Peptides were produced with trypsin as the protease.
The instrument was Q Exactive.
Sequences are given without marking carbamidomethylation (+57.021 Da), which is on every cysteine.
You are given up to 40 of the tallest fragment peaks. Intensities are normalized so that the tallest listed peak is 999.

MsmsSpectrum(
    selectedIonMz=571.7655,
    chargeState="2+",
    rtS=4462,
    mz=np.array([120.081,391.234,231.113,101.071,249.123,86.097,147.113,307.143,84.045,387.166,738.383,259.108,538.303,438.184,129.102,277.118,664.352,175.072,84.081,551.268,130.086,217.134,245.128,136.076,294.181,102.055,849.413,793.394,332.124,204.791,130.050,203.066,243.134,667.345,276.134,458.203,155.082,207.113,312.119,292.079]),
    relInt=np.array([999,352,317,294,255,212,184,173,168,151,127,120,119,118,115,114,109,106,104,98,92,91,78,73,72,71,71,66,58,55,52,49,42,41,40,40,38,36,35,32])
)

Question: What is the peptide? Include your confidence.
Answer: DSFELLMCK [very high, 99%]

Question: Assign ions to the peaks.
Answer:
84.045  imm. E-H2O
84.081  imm. K-NH3
86.097  imm. L/I
102.055  imm. E
120.081  imm. F
129.102  y1-H2O
130.086  y1-NH3
147.113  y1
175.072  a2
203.066  b2
243.134  internal-EL
276.134  y4^2
292.079  internal-MC
307.143  y2
332.124  b3-H2O
438.184  y3
551.268  y4
664.352  y5
793.394  y6
Probable second peptide in the scan: EFQAEFPFK (2+), giving b2 277.118, y2 294.181, y3 391.234, y4 538.303, y5 667.345, y6 738.383